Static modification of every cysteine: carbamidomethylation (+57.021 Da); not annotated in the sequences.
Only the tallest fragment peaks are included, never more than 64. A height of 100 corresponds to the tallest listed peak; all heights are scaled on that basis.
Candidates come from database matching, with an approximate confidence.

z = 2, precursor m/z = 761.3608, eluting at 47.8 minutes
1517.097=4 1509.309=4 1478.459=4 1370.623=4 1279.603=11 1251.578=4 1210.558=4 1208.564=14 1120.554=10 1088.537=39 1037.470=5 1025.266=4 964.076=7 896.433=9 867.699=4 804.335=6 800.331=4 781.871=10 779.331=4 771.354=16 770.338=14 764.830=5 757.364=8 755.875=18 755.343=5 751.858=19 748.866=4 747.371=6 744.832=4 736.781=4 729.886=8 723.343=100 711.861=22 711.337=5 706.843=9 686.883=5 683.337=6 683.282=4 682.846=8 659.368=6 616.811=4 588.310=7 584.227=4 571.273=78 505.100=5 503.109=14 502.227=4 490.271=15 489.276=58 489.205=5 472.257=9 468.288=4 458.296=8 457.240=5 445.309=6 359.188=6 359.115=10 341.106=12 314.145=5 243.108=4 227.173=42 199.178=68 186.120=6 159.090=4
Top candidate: NQASSSDMIGQIDR (60%)
Measured neutral mass: 1520.707 Da
Assigned peaks:
1517.097=4(?) 1509.309=4(?) 1478.459=4(?) 1370.623=4(?) 1279.603=11(y_12) 1251.578=4(?) 1210.558=4(?) 1208.564=14(y_11) 1120.554=10(?) 1088.537=39(?) 1037.470=5(?) 1025.266=4(?) 964.076=7(?) 896.433=9(?) 867.699=4(?) 804.335=6(?) 800.331=4(?) 781.871=10(?) 779.331=4(?) 771.354=16(?) 770.338=14(?) 764.830=5(?) 757.364=8(?) 755.875=18(?) 755.343=5(?) 751.858=19(?) 748.866=4(?) 747.371=6(?) 744.832=4(?) 736.781=4(?) 729.886=8(?) 723.343=100(?) 711.861=22(?) 711.337=5(?) 706.843=9(?) 686.883=5(?) 683.337=6(?) 683.282=4(?) 682.846=8(?) 659.368=6(?) 616.811=4(?) 588.310=7(y_5) 584.227=4(?) 571.273=78(y_5-NH3) 505.100=5(?) 503.109=14(?) 502.227=4(?) 490.271=15(?) 489.276=58(?) 489.205=5(?) 472.257=9(?) 468.288=4(?) 458.296=8(?) 457.240=5(?) 445.309=6(?) 359.188=6(?) 359.115=10(?) 341.106=12(?) 314.145=5(b_3) 243.108=4(b_2) 227.173=42(?) 199.178=68(?) 186.120=6(?) 159.090=4(?)

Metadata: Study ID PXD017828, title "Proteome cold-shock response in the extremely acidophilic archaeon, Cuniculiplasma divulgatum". Source organism: Cuniculiplasma divulgatum. Sample conditions: strain: S5 (JCM 30642T); material: cells; medium: modified DSMZ medium 88. Protein cleavage by trypsin.